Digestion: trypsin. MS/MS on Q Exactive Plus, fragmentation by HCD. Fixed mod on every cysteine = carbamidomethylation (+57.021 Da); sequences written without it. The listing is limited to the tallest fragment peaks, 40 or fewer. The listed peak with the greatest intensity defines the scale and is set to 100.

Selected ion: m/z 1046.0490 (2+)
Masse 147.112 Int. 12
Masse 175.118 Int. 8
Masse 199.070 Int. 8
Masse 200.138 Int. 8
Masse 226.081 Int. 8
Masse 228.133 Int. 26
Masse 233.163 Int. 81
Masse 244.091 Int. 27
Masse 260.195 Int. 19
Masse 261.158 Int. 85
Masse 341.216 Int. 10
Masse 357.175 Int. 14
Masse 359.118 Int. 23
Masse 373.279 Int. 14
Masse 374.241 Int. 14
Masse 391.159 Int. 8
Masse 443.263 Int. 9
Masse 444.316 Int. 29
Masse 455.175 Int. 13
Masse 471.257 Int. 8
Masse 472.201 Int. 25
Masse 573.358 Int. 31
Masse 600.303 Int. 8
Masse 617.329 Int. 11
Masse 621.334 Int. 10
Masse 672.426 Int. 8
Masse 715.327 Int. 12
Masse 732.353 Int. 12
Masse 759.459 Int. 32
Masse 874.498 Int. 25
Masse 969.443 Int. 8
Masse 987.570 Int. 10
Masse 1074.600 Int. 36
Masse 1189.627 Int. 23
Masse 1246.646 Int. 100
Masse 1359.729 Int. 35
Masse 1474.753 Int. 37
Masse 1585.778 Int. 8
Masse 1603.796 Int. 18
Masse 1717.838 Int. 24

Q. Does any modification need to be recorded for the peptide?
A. No, none to report.

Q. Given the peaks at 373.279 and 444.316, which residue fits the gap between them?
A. The gap equals 71.037 and corresponds to alanine (A), which has a residue mass of 71.037.

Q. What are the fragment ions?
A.
147.11 y1
200.14 int. LN-CO
226.08 int. NE-H2O
228.13 int. LN
233.16 a2
244.09 int. NE
260.20 y2
261.16 b2
341.22 int. LLN
357.18 int. LNE
359.12 int. NED
373.28 y3
374.24 b3
444.32 y4
471.26 b4-NH3
472.20 int. LNED
573.36 y5
600.30 b5-NH3
617.33 b5
672.43 y6
715.33 b6-NH3
732.35 b6
759.46 y7
987.57 y9
1074.60 y10
1189.63 y11
1246.65 y12
1359.73 y13
1474.75 y14
1585.78 y15-H2O
1603.80 y15
1717.84 y16

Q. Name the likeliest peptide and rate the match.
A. FLLNEDLGDSLDSVEALLK
Certainty: 0.99
Other contenders: -

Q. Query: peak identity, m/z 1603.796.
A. You are looking at y15 at m/z 1603.796, which corresponds to the last 15 residues (EDLGDSLDSVEALLK), charge 1+.